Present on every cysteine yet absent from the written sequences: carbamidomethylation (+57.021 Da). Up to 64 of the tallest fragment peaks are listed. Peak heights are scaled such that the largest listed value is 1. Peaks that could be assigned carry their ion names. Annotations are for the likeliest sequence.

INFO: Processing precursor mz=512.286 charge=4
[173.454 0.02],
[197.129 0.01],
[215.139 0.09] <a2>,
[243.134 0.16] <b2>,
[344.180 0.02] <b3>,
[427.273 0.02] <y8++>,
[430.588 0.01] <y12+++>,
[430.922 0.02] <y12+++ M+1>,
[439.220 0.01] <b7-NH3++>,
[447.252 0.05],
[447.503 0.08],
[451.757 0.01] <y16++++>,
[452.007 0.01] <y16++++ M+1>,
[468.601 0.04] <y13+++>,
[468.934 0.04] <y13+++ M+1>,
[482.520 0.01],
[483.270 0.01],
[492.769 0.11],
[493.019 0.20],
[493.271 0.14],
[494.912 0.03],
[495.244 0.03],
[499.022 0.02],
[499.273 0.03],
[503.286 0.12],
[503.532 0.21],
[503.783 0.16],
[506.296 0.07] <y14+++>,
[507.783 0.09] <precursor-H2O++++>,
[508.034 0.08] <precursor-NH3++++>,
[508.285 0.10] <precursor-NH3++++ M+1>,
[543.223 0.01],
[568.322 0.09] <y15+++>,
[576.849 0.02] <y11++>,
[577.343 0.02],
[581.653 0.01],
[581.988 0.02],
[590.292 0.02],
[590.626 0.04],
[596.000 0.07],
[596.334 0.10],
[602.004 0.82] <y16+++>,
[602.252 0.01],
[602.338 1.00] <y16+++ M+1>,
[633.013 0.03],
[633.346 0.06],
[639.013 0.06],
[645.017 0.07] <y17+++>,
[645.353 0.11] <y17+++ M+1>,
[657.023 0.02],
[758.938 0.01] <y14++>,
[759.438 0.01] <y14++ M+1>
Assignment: LETWLNHEGIAAALRPVR (prob. 90%)
Formula: C92H148N28O25
Explained intensity: 63%
Backbone bonds with an ion: 8 of 17
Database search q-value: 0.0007
Measured neutral mass: 2045.115 Da

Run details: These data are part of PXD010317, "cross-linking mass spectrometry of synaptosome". Source species: Mus musculus. Sample conditions: run type: fraction series; strain: C57BL/6; material: hippocampus; extract: synaptosome fraction; treatment: DSSO cross-linking; fraction: SCX fraction 19. The peptides result from digestion with trypsin. The spectra come from LTQ Orbitrap Elite, and fragmentation was by CID.